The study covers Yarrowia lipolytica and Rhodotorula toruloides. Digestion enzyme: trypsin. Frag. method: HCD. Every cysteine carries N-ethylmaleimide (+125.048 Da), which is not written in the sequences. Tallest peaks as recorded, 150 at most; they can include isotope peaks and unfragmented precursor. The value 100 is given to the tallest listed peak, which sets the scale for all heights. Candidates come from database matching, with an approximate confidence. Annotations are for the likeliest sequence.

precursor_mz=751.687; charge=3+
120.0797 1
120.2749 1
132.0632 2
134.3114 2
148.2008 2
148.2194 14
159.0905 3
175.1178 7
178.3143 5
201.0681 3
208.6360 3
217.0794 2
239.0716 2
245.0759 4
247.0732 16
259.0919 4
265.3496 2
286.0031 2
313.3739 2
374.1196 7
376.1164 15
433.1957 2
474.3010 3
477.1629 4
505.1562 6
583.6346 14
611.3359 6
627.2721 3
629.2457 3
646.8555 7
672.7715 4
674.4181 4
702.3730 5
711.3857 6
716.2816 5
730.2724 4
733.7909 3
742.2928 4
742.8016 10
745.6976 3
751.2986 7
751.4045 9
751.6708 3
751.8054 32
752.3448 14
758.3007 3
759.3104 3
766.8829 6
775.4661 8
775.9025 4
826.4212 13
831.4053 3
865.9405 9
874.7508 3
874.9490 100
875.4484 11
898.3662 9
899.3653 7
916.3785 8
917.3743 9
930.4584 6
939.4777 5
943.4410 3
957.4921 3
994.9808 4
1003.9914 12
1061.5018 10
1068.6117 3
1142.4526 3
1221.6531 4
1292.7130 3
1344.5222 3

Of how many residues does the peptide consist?
Residues: 20.

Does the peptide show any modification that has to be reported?
Yes, the peptide has oxidation on H10.

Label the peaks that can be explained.
175.1178 y1 +R; 474.3010 y4 +SVL; 674.4181 y6 +SI; 775.4661 y7 +T; 1068.6117 y10 +GHV; 1221.6531 y11 +H[Oxidation]; 611.3359 y11²⁺; 1292.7130 y12 +A; 646.8555 y12²⁺; 711.3857 y13²⁺ +E; 775.9025 y14²⁺ +E; 826.4212 y15²⁺ +T; 874.9490 y16²⁺ +P; 939.4777 y17²⁺ +E; 1003.9914 y18²⁺ +E; 1061.5018 y19²⁺ +D; 247.0732 b2 +MD; 376.1164 b3 +E; 505.1562 b4 +E; 702.3730 y13-H2O²⁺; 766.8829 y14-H2O²⁺; 865.9405 y16-H2O²⁺; 930.4584 y17-H2O²⁺; 994.9808 y18-H2O²⁺; 477.1629 a4; 217.0794 int(DE-CO); 245.0759 int(DE); 259.0919 int(EE); 374.1196 int(DEE); 875.4484 y16²⁺ isotope

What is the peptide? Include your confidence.
MDEEPTEEAH[Oxidation]GHVTSISVLR
Est. probability: 85%
Lower-ranked matches: MDEEPTEEAHGH[Oxidation]VTSISVLR, probability 5%
Positional isomers that this scan does not fully resolve.

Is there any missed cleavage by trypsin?
Count: 0.

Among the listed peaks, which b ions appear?
b2, b3 and b4.